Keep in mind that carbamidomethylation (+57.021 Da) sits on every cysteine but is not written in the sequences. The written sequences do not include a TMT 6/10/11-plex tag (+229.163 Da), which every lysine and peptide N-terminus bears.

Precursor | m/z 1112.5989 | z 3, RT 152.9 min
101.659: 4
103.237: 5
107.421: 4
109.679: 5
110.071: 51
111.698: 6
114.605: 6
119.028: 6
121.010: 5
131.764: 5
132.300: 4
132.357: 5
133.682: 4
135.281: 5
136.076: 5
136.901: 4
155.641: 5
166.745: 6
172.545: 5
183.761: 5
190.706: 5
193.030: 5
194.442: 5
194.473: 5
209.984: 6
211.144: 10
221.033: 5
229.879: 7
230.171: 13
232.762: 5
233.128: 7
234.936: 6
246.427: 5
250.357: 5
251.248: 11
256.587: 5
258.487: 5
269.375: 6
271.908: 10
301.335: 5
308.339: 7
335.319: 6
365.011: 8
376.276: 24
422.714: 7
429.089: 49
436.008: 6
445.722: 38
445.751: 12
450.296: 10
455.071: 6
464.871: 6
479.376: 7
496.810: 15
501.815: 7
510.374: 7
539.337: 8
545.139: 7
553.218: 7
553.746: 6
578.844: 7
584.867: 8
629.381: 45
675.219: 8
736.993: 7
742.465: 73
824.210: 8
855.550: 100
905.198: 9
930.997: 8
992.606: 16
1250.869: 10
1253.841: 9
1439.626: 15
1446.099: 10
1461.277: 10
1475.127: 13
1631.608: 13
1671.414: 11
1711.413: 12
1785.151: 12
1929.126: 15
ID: AASLGLLHYPILNSSLDEGCQNITYK
ID confidence: low
Annotated peaks: y1 (376.276) | y2 (539.337) | b5 (629.381) | b6 (742.465) | b7 (855.550) | b8 (992.606) | b8^2+ (496.810) | immonium H (110.071) | immonium Y (136.076) | cleaved tag (230.171)

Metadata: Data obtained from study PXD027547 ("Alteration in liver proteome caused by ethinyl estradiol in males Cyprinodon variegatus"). The sample analysed here came from Cyprinodon variegatus. Sample conditions: run type: fraction series; material: liver; sex: male; TMT mix: 5 ethinyl estradiol 100 ng/L pools and 5 solvent control (DMSO) pools; time: 7 days exposure. Cleavage enzyme: trypsin. Measured on LTQ Orbitrap Elite.